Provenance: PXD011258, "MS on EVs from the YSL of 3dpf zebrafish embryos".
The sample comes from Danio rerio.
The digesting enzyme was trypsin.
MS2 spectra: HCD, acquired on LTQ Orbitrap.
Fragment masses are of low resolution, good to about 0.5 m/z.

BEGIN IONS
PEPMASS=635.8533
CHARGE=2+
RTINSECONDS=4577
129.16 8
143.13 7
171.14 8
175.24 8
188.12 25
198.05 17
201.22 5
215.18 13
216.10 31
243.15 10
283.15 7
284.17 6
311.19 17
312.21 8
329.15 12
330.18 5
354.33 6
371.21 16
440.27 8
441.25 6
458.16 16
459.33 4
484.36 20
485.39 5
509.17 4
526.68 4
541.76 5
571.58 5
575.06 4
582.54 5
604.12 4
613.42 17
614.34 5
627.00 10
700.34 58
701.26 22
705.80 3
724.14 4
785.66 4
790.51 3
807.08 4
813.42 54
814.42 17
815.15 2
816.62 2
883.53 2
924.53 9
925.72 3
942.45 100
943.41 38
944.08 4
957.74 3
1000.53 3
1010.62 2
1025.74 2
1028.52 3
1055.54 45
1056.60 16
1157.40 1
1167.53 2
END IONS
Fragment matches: 188.12 is a(2) | 198.05 is b(2)-18 | 216.10 is b(2) | 311.19 is b(3)-18 | 329.15 is b(3) | 371.21 is y(3) | 440.27 is b(4)-18 | 458.16 is b(4) | 459.33 is b(4) iso1 | 484.36 is y(4) | 485.39 is y(4) iso1 | 613.42 is y(5) | 614.34 is y(5) iso1 | 627.00 is p-18^2 | 700.34 is y(6) | 701.26 is y(6) iso1 | 813.42 is y(7) | 814.42 is y(7) iso1 | 883.53 is b(8)-17 | 924.53 is y(8)-18 | 925.72 is y(8)-18 iso1 | 942.45 is y(8) | 943.41 is y(8) iso1 | 1055.54 is y(9) | 1056.60 is y(9) iso1
Assignment: NTIEISELPVR
Probability correct: 0.99
Modified residues: none; Matched intensity: 77%; Cleavages seen: 7 of 10; Organism: Danio rerio; Observed mass: 1269.692 Da; Order not shown by the fragments: N1-T2, P9-R11